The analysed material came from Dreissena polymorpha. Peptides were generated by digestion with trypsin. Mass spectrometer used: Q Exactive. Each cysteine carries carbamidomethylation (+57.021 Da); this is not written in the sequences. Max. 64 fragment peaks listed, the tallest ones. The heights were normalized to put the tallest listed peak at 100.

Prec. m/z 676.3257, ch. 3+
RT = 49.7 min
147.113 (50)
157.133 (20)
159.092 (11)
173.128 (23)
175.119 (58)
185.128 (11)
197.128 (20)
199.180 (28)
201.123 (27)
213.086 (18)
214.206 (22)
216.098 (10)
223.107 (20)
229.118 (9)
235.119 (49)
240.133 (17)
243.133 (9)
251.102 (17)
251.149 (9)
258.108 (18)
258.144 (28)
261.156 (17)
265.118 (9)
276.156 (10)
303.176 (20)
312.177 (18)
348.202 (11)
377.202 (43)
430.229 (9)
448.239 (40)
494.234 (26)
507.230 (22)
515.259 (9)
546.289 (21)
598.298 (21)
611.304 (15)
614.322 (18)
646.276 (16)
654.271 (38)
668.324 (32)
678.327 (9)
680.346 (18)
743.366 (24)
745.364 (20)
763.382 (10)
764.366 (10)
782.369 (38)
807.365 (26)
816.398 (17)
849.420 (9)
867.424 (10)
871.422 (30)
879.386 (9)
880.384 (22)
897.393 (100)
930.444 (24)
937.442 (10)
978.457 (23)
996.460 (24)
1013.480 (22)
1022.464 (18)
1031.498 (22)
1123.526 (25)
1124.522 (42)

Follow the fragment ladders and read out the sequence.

With a charge of 3+, the precursor at m/z 676.3257 amounts to 2025.955 Da as a neutral molecule.

y series, C-terminal residue first, counted from water plus a proton (19.018):
y1 147.113: +128.095 = K
y2 276.156: +129.043 = E
y3 377.202: +101.046 = T
y4 448.239: +71.037 = A
y5 611.304: +163.065 = Y
y6 668.324: +57.020 = G
y7 782.369: +114.045 = N
y8 897.393: +115.024 = D
y9 996.460: +99.067 = V
From the end of the y ladder to the whole peptide (MH+): 1030.50 = a gap of unknown composition

b ions in order from the N-terminus, measured from a proton (1.007):
b2 251.102: +250.095 = tentatively S + Y, order unknown
b ion 598.298: +347.196 = a gap of unknown composition
b ion 745.364: +147.066 = F
b ion 816.398: +71.034 = A
b ion 930.444: +114.046 = N
b ion 1031.498: +101.054 = T

So far the sequence reads (250.095 Da)(347.196 Da)FANTVDNGYATEK, with masses in place of the unread parts.

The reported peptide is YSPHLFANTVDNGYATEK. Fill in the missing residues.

YS accounts for the 250.095 gap (calc. 250.095).
PHL accounts for the 347.196 gap (calc. 347.196).
Calculated mass 2025.943 Da; observed 2025.955 Da.

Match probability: 90%
Annotation: 147.113: y1 | 173.128: int TV-CO | 201.123: int TV | 216.098: int NT | 223.107: a2 | 235.119: int PH | 251.102: b2 | 251.149: int HL | 258.144: y2-H2O | 276.156: y2 | 348.202: int PHL | 377.202: y3 | 430.229: y4-H2O | 448.239: y4 | 598.298: b5 | 611.304: y5 | 668.324: y6 | 680.346: int PHLFAN | 745.364: b6 | 782.369: y7 | 816.398: b7 | 879.386: y8-H2O | 897.393: y8 | 930.444: b8 | 978.457: y9-H2O | 996.460: y9 | 1013.480: b9-H2O | 1031.498: b9